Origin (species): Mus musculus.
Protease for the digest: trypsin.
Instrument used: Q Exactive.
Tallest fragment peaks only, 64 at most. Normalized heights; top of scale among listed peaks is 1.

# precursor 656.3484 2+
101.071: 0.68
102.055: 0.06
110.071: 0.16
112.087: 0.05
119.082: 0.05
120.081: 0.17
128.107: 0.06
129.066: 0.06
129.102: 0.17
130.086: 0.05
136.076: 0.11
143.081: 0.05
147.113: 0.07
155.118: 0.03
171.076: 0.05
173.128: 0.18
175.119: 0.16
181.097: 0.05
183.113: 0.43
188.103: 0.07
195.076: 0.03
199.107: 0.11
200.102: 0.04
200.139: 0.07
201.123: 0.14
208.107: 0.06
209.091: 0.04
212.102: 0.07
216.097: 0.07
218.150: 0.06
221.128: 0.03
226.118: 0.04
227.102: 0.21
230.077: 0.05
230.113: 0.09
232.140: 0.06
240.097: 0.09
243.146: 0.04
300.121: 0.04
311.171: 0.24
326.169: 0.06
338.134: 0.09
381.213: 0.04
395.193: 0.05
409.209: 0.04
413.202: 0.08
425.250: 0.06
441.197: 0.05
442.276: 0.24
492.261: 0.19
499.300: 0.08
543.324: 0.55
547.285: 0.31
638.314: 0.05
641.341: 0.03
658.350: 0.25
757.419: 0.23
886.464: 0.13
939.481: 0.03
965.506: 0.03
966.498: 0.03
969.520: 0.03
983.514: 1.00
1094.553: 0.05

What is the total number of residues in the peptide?
The peptide has 12 residues.

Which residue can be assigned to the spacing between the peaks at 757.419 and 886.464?
The spacing of 129.045 matches glutamate (E), whose residue mass is 129.043.

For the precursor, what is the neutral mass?
A neutral mass of 1310.682 Da follows from (m/z − 1.00728) × 2.

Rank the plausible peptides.
VTQPEVDTPLGR
P(correct): 99%
Alternative assignments: -

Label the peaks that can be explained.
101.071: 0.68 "imm Q"
102.055: 0.06 "imm E"
110.071: 0.16 "?"
112.087: 0.05 "imm R-NH3"
119.082: 0.05 "?"
120.081: 0.17 "?"
128.107: 0.06 "?"
129.066: 0.06 "?"
129.102: 0.17 "?"
130.086: 0.05 "?"
136.076: 0.11 "?"
143.081: 0.05 "?"
147.113: 0.07 "?"
155.118: 0.03 "?"
171.076: 0.05 "?"
173.128: 0.18 "a_2"
175.119: 0.16 "y_1"
181.097: 0.05 "TP-H2O internal"
183.113: 0.43 "b_2-H2O"
188.103: 0.07 "?"
195.076: 0.03 "?"
199.107: 0.11 "TP internal"
200.102: 0.04 "?"
200.139: 0.07 "?"
201.123: 0.14 "b_2"
208.107: 0.06 "?"
209.091: 0.04 "PE-H2O internal"
212.102: 0.07 "TQ-H2O internal"
216.097: 0.07 "?"
218.150: 0.06 "?"
221.128: 0.03 "?"
226.118: 0.04 "QP internal"
227.102: 0.21 "PE internal"
230.077: 0.05 "?"
230.113: 0.09 "TQ internal"
232.140: 0.06 "y_2"
240.097: 0.09 "?"
243.146: 0.04 "?"
300.121: 0.04 "?"
311.171: 0.24 "b_3-H2O"
326.169: 0.06 "PEV internal"
338.134: 0.09 "?"
381.213: 0.04 "?"
395.193: 0.05 "?"
409.209: 0.04 "b_4-NH3"
413.202: 0.08 "VDTP internal"
425.250: 0.06 "y_4-NH3"
441.197: 0.05 "PEVD internal"
442.276: 0.24 "y_4"
492.261: 0.19 "y_9++"
499.300: 0.08 "?"
543.324: 0.55 "y_5"
547.285: 0.31 "y_10-H2O++"
638.314: 0.05 "?"
641.341: 0.03 "?"
658.350: 0.25 "y_6"
757.419: 0.23 "y_7"
886.464: 0.13 "y_8"
939.481: 0.03 "?"
965.506: 0.03 "y_9-H2O"
966.498: 0.03 "?"
969.520: 0.03 "?"
983.514: 1.00 "y_9"
1094.553: 0.05 "y_10-NH3"